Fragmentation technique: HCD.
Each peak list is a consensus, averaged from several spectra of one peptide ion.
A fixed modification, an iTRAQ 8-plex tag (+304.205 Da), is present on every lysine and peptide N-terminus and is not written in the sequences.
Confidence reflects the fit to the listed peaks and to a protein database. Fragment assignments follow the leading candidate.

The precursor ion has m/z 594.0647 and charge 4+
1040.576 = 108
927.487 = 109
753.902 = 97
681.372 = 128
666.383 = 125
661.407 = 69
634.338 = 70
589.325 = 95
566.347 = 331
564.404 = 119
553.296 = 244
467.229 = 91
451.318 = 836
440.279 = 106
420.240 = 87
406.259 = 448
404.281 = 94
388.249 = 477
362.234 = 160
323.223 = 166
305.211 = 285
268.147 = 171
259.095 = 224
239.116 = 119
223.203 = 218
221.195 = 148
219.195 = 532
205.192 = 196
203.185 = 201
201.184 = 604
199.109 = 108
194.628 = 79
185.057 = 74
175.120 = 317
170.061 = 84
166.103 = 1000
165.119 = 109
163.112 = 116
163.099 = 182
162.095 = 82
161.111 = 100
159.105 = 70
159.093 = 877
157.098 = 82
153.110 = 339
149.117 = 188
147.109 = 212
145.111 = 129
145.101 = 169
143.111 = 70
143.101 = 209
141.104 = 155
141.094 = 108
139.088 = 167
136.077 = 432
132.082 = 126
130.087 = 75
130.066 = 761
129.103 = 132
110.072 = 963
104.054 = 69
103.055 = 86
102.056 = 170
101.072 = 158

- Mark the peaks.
  451.318 = y1+ +K, 566.347 = y2+ +D, 681.372 = y3+ +D, 406.259 = b1+ +T, 553.296 = b2+ +M[+15.9949], 666.383 = b3+ +L, 927.487 = b5+ +FN, 1040.576 = b6+ +I, 589.325 = b7++ +H, 753.902 = b10++ +TLD, 467.229 = int HTLD, 104.054 = imm. M, 110.072 = imm. H, 159.093 = imm. W, 305.211 = cleaved tag

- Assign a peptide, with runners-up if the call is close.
  TM[+15.9949]LFNIHTLDWDDK
Conf.: very strong, 99%